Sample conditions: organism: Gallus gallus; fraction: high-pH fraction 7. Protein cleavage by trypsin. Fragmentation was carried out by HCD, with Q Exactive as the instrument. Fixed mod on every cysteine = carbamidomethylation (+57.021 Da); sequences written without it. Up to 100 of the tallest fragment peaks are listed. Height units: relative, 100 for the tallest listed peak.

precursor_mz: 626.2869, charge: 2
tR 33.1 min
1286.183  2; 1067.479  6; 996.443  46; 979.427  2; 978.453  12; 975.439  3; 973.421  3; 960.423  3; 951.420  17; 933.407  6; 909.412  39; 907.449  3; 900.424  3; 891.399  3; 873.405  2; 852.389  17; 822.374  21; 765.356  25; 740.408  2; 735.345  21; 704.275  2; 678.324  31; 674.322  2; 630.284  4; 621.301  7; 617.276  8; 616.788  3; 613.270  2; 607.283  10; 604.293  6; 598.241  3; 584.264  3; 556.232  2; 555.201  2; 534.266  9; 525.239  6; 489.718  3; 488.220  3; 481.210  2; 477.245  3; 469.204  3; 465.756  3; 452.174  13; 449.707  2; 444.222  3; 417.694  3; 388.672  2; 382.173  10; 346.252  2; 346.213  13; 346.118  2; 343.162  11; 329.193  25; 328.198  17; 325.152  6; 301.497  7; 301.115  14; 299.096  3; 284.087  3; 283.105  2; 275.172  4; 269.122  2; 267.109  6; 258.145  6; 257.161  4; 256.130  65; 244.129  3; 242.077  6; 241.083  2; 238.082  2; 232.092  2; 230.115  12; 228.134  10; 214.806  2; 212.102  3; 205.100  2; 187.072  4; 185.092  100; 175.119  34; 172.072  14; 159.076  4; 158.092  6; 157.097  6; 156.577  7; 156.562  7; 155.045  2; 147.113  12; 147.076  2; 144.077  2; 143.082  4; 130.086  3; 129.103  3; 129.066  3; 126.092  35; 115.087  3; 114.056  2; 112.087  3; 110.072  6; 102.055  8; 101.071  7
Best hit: (+42.01)-AAASGSSGSGMAQK
Confidence: firm
Also possible: none
Modified residues: acetylation on the N-terminus | Formula: C48H82N16O21S | Error: +2.5 ppm | Backbone bonds with an ion: 13 of 13 | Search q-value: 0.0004 | Measured neutral mass: 1250.559 Da | Residues the ladder does not order: none
Annotation:
mz,ion
185.092,b(2)
256.130,b(3)
996.443,y(11)
909.412,y(10)
678.324,y(7)
765.356,y(8)
328.198,y(3)-H2O
852.389,y(9)
346.213,y(3)
147.113,y(1)
230.115,internal AAS
343.162,b(4)
382.173,b(5)-H2O
228.134,a(3)
534.266,y(5)
617.276,parent-H2O^2+
621.301,y(6)
101.071,imm(Q)
157.097,a(2)
325.152,b(4)-H2O
258.145,y(2)-NH3
1067.479,y(12)
525.239,y(12)-H2O^2+
159.076,internal AS
143.082,internal AA
275.172,y(2)
257.161,y(2)-H2O
489.718,y(11)-H2O^2+
129.103,y(1)-H2O
891.399,y(10)-H2O
477.245,y(4)
212.102,internal AAS-H2O
115.087,internal AA-CO
130.086,y(1)-NH3
469.204,b(6)-H2O
417.694,y(9)-H2O^2+
556.232,b(7)-H2O
114.056,b(1)
232.092,internal SGS